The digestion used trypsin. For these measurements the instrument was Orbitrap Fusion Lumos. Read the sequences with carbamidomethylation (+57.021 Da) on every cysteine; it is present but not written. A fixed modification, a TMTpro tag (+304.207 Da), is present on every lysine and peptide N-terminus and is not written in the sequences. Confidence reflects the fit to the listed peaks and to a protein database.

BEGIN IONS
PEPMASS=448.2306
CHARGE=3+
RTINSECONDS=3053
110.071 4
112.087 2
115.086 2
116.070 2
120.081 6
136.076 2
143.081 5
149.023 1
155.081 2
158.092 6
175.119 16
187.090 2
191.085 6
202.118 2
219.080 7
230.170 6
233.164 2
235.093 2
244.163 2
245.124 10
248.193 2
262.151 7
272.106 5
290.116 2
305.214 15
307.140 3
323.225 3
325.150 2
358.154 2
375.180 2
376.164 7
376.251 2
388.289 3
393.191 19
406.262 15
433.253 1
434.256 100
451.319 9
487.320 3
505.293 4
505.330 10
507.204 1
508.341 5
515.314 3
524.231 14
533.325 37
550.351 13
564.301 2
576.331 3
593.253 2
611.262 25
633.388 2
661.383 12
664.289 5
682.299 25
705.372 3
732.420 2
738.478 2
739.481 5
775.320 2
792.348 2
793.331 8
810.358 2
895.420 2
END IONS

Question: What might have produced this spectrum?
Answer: EVQASMMSR - 0.99

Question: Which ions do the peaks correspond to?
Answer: 112.09 -> imm R-NH3 | 158.09 -> y1-NH3 | 175.12 -> y1 | 191.09 -> SM-CO internal | 219.08 -> SM internal | 245.12 -> y2-NH3 | 262.15 -> y2 | 272.11 -> ASM-H2O internal | 290.12 -> ASM internal | 305.21 -> whole tag | 375.18 -> y3-H2O | 376.16 -> y3-NH3 | 393.19 -> y3 | 406.26 -> a1 | 434.26 -> b1 | 505.33 -> a2 | 507.20 -> y4-NH3 | 515.31 -> b2-H2O | 524.23 -> y4 | 533.33 -> b2 | 593.25 -> y5-H2O | 611.26 -> y5 | 633.39 -> a3 | 661.38 -> b3 | 664.29 -> y6-H2O | 682.30 -> y6 | 732.42 -> b4 | 792.35 -> y7-H2O | 793.33 -> y7-NH3 | 810.36 -> y7

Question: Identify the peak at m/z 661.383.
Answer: The identity of the m/z 661.383 peak is b3: the first 3 residues (EVQ), charge 1+.